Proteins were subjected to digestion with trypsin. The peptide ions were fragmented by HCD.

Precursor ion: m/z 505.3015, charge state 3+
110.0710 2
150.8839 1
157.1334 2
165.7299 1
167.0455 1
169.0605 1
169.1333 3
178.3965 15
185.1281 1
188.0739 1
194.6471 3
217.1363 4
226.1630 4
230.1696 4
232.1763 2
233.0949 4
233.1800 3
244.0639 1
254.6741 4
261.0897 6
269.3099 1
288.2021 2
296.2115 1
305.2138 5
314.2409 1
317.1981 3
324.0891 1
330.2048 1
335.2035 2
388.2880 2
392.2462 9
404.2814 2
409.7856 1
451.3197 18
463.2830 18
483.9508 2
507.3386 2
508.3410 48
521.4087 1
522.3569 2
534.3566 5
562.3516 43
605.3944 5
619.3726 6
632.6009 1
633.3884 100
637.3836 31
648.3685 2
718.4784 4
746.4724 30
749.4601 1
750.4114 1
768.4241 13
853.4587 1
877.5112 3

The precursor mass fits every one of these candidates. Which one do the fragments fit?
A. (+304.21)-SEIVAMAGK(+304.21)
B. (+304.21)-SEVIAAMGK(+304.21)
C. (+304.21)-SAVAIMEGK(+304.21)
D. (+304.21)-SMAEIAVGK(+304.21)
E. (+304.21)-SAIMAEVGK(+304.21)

Answer: C

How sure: 0.99
Peak assignments:
AI-CO internal 157.1334
AI internal 185.1281
y1^2 226.1630
ME-CO internal 233.0949
y2^2 254.6741
ME internal 261.0897
cleaved tag 305.2138
b1 392.2462
y1 451.3197
b2 463.2830
y2 508.3410
a3 534.3566
b3 562.3516
a4 605.3944
y3-H2O 619.3726
b4 633.3884
y3 637.3836
a5 718.4784
b5 746.4724
y4-H2O 750.4114
y4 768.4241
b6 877.5112